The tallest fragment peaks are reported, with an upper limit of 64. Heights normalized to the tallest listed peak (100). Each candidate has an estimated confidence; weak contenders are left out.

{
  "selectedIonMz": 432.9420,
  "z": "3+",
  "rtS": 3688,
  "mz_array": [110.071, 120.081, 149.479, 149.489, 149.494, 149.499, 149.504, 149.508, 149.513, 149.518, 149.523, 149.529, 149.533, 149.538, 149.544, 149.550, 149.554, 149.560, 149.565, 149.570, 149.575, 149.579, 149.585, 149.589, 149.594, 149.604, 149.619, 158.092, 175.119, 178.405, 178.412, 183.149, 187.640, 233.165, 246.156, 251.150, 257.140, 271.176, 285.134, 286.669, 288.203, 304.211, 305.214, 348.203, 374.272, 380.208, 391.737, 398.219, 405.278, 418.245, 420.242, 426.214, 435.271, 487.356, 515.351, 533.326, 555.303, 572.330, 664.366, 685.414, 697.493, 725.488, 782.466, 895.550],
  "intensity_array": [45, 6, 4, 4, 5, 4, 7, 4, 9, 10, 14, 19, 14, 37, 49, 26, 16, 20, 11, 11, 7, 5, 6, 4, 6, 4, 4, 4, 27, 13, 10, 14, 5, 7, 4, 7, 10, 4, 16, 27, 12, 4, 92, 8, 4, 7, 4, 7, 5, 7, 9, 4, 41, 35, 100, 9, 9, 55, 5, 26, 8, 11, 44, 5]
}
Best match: [TMTpro]-PLPLHFLR (very high)
Modified residues: a TMTpro tag on the N-terminus | Monoisotopic mass: 1295.8039 Da | Cleavages seen: 7 of 7 | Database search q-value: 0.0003
Explained peaks: 110.071 is immonium H | 120.081 is immonium F | 158.092 is y1-NH3 | 175.119 is y1 | 251.150 is int. LH | 257.140 is int. HF-CO | 271.176 is y2-NH3 | 285.134 is int. HF | 286.669 is y4^2 | 288.203 is y2 | 305.214 is tag ion | 348.203 is int. PLH | 374.272 is a1 | 391.737 is y6^2 | 398.219 is int. LHF | 418.245 is y3-NH3 | 435.271 is y3 | 487.356 is a2 | 515.351 is b2 | 555.303 is y4-NH3 | 572.330 is y4 | 685.414 is y5 | 697.493 is a4 | 725.488 is b4 | 782.466 is y6 | 895.550 is y7

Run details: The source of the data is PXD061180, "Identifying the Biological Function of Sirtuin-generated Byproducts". Source species: Homo sapiens. Sample conditions: strain: HCT116; material: cell lysate; extract: soluble fraction after 48-58 °C heat gradient; multiplexed treatments: water control, O-acetyl-ADP-ribose, ADP-ribose, nicotinamide, NAD, AMP (1 mM each). The proteins had been digested by trypsin. Fragmentation was carried out by HCD, with Orbitrap Fusion Lumos as the instrument.